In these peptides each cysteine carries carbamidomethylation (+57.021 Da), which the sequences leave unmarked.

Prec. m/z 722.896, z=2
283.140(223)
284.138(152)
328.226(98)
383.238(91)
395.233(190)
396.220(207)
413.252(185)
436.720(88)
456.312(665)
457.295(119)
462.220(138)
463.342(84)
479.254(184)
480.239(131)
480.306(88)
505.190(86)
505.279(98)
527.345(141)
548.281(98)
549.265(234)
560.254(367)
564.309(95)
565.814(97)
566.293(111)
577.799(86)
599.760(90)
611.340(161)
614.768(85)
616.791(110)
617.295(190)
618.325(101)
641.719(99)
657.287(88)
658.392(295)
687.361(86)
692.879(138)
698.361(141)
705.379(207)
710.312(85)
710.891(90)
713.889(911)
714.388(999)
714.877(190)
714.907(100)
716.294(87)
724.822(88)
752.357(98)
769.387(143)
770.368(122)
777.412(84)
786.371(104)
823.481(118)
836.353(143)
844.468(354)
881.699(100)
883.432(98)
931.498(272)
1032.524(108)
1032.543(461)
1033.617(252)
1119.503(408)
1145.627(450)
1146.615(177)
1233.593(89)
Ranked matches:
1. QK(carb)ITSWMAPIVK: highly likely
Mods: carbamylation on K2 | Formula: C66H109N17O17S | Matched intensity: 48% | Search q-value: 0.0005 | Residues whose order the peaks leave open: Q1-K2, P9-K12
Annotation: b2-NH3 = 283.140, b3-H2O = 395.233, b3-NH3 = 396.220, b3 = 413.252, y4 = 456.312, y5 = 527.345, y10-H2O²⁺ = 564.309, y6 = 658.392, precursor-H2O²⁺ = 713.889, precursor-NH3²⁺ = 714.388, b6-H2O = 769.387, b6-NH3 = 770.368, y7 = 844.468, y8 = 931.498, y9 = 1032.543, y10 = 1145.627

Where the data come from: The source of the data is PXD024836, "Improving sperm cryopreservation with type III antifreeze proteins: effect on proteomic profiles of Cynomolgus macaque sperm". Conditions of this sample: organism: Macaca fascicularis; material: sperm. The digesting enzyme was trypsin. MS/MS acquired on timsTOF Pro.